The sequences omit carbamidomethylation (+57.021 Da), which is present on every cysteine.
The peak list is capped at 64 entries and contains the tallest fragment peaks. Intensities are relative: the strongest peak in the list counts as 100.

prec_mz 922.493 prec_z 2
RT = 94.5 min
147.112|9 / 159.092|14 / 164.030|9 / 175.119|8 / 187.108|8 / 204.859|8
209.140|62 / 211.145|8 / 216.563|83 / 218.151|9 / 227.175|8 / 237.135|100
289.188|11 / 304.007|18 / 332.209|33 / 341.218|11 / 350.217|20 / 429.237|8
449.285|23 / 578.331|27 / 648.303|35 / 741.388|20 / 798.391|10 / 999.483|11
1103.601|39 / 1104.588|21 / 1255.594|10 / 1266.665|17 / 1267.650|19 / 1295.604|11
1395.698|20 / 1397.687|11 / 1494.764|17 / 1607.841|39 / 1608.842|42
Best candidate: HVLVEYPMTLSWVAAK
Reliability: confident, 99%
Chemical formula: C87H134N20O22S; Calculated monoisotopic mass: 1842.9702 Da; Intensity explained: 63%; Source protein: Biliverdin reductase A (BLVRA, A0AAA9T1Q1); Taxon: Bos taurus; Measured neutral mass: 1842.971 Da
Identified fragments: 147.112: y1; 159.092: immonium W; 209.140: a2; 218.151: y2; 237.135: b2; 289.188: y3; 332.209: b3-H2O; 350.217: b3; 449.285: b4; 578.331: b5; 741.388: b6; 1103.601: y10; 1266.665: y11; 1395.698: y12; 1494.764: y13; 1607.841: y14; 1608.842: b14-H2O

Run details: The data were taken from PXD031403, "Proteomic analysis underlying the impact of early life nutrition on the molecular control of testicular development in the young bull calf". Sample organism: Bos taurus. The sample: material: testes parenchyma. Peptides were generated by digestion with trypsin. Fragment spectra were generated by HCD and measured on Q Exactive.